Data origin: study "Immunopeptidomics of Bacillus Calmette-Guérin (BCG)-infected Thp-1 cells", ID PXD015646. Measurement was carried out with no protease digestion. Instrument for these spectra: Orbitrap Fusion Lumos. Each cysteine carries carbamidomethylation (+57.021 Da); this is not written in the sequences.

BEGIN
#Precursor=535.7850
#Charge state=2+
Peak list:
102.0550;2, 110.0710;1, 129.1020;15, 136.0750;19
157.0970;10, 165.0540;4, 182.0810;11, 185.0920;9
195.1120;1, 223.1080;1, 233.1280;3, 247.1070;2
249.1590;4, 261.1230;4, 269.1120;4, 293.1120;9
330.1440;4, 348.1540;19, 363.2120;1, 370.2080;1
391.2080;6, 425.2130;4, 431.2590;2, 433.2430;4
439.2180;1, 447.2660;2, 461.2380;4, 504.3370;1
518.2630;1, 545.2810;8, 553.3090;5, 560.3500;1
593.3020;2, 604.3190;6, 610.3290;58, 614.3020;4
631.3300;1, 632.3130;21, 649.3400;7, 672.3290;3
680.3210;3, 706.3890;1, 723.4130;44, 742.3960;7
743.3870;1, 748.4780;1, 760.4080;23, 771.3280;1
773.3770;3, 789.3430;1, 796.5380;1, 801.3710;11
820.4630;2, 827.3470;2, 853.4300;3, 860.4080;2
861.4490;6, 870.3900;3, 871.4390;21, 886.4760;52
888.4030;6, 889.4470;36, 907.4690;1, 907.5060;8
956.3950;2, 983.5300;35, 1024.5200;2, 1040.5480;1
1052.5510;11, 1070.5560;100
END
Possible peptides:
#1 SPYIGKSRY: high
Elemental formula: C49H75N13O14 | Monoisotopic mass: 1069.5556 Da | Explained intensity: 59% | Backbone bonds with an ion: 7 of 8 | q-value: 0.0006 | Residues whose order the peaks leave open: S7-R8
Fragment assignments: 182.08 -> y(1) +Y | 425.21 -> y(3) +SR | 553.31 -> y(4) +K | 610.33 -> y(5) +G | 723.41 -> y(6) +I | 886.48 -> y(7) +Y | 983.53 -> y(8) +P | 185.09 -> b(2) +SP | 348.15 -> b(3) +Y | 461.24 -> b(4) +I | 518.26 -> b(5) +G | 593.30 -> y(5)-NH3 | 706.39 -> y(6)-NH3 | 330.14 -> b(3)-H2O | 157.10 -> a(2) | 433.24 -> a(4) | 1070.56 -> prec | 233.13 -> internal PY-CO | 261.12 -> internal PY | 136.08 -> immonium Y